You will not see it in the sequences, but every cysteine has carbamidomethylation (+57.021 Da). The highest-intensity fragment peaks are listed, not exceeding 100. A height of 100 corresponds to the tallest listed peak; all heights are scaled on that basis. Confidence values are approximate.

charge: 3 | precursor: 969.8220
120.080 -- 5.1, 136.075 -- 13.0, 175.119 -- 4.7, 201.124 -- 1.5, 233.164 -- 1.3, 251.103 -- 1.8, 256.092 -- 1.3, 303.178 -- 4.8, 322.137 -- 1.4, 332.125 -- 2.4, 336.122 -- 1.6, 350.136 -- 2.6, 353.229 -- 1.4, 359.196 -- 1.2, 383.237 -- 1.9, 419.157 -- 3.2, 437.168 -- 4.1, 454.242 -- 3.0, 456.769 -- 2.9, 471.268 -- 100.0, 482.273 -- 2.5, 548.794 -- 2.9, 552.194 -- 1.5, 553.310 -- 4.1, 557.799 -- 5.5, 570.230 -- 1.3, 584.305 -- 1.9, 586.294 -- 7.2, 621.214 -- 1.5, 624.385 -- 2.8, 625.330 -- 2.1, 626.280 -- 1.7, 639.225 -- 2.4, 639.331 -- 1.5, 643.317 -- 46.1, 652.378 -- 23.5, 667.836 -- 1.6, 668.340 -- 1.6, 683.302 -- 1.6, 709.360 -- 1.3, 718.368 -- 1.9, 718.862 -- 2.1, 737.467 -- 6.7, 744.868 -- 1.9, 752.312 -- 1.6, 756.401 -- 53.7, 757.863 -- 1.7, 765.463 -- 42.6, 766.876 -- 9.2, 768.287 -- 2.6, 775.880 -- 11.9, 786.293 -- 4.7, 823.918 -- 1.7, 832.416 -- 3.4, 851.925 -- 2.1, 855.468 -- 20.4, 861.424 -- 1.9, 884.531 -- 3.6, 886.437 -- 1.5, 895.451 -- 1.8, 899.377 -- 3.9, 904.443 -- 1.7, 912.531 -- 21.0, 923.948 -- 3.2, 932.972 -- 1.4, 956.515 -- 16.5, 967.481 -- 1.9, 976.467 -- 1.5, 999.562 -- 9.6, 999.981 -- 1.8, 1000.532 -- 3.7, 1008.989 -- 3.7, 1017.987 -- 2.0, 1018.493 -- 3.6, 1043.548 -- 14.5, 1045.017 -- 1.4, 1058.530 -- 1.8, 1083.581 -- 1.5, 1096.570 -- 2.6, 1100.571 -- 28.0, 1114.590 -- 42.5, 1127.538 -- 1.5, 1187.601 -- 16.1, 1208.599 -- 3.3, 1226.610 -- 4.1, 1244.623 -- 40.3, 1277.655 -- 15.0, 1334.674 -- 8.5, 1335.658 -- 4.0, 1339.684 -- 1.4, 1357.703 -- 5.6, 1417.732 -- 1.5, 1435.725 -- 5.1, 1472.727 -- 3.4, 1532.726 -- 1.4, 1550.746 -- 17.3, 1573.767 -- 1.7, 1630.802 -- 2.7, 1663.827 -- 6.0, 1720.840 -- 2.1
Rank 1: RPVEAVIFSDYGTDLGSGSTVLGDPAGAR
Posterior probability: 99%
Mods: none
Elemental formula: C126H199N35O44
Precursor error: +1.1 ppm
Share of listed intensity explained: 90%
Bond coverage: 24 of 28
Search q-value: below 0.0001
Residues whose order the peaks leave open: R1-V3, P25-A26, G27-A28
Assignments:
mz,ion
175.119,y1
303.178,y3
471.268,y5
586.294,y6
643.317,y7
756.401,y8
855.468,y9
956.515,y10
1043.548,y11
1100.571,y12
1187.601,y13
1244.623,y14
1357.703,y15
1472.727,y16
1573.767,y17
1630.802,y18
353.229,b3
482.273,b4
553.310,b5
652.378,b6
765.463,b7
383.237,b7^2+
912.531,b8
456.769,b8^2+
999.562,b9
1114.590,b10
557.799,b10^2+
1277.655,b11
639.331,b11^2+
1334.674,b12
667.836,b12^2+
1435.725,b13
718.368,b13^2+
1550.746,b14
775.880,b14^2+
1663.827,b15
832.416,b15^2+
1720.840,b16
904.443,b17^2+
976.467,b19^2+
454.242,y5-NH3
1226.610,y14-H2O
1339.684,y15-H2O
1096.570,b10-H2O
548.794,b10-H2O^2+
709.360,b13-H2O^2+
1532.726,b14-H2O
766.876,b14-H2O^2+
851.925,b16-H2O^2+
895.451,b17-H2O^2+
923.948,b18-H2O^2+
1017.987,b20-H2O^2+
1018.493,b20-NH3^2+
624.385,a6
737.467,a7
884.531,a8
201.124,internal TV
332.125,internal FSD-H2O
350.136,internal FSD
437.168,internal DYGT
120.080,immonium F
136.075,immonium Y
668.340,b12^2+ 13C

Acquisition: The sample was prepared from Lathyrus oleraceus. The sample: material: chloroplast membrane fraction; extract: sucrose gradient membrane fraction, in-gel tryptic digest. Protease: trypsin. Instrument: Orbitrap Eclipse.